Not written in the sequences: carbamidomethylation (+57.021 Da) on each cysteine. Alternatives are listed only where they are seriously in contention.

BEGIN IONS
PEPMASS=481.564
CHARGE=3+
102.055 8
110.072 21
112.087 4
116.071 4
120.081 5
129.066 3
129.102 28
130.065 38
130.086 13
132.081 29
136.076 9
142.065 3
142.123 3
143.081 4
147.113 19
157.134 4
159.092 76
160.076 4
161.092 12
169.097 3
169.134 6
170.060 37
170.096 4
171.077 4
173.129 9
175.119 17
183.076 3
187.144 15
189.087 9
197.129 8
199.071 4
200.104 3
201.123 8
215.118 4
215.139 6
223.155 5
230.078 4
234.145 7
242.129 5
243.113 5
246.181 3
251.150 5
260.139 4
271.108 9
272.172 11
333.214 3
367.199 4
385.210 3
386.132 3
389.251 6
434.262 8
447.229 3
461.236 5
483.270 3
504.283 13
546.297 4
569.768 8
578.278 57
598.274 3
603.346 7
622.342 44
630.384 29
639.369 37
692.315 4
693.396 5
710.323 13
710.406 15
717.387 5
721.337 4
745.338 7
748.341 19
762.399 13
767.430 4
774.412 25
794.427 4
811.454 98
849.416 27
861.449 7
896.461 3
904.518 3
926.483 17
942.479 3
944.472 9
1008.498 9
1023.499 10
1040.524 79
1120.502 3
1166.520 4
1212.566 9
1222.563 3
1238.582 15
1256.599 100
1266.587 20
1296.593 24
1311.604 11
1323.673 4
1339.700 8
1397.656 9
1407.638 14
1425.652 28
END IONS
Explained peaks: {"y(1)+ +R": 175.119, "y(2)+ +P": 272.172, "y(5)+ +PNR": 639.369, "y(6)+ +A": 710.406, "y(7)+ +T": 811.454, "y(8)+ +D": 926.483, "y(9)+ +N": 1040.524, "y(10)++ +D": 578.278, "y(11)+ +T": 1256.599, "y(5)-NH3+": 622.342, "y(7)-NH3+": 794.427, "y(9)-NH3+": 1023.499, "y(10)-NH3++": 569.768, "y(11)-H2O+": 1238.582, "a(2)+": 260.139, "int. AP": 169.097, "int. DN": 230.078, "immonium R-NH3": 112.087, "immonium W": 159.092}
Shortlist: {"WTDNDTAPNRPR": 0.99}
Calculated monoisotopic mass: 1441.6698 Da | Matched intensity: 44% | Bond coverage: 9 of 11 | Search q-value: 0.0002 | Source protein: Uncharacterized protein (Tb10.61.1480, Q388A5) | Neutral mass: 1441.670 Da

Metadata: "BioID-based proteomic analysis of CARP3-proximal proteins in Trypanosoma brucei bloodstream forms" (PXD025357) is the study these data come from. Sampled organism(s): Trypanosoma brucei. Experimental condition: material: cells; time: bloodstream form. Cleavage enzyme: trypsin. MS instrument: Q Exactive. Multiply charged fragments may be listed at their singly charged m/z, since the data were charge-deconvoluted.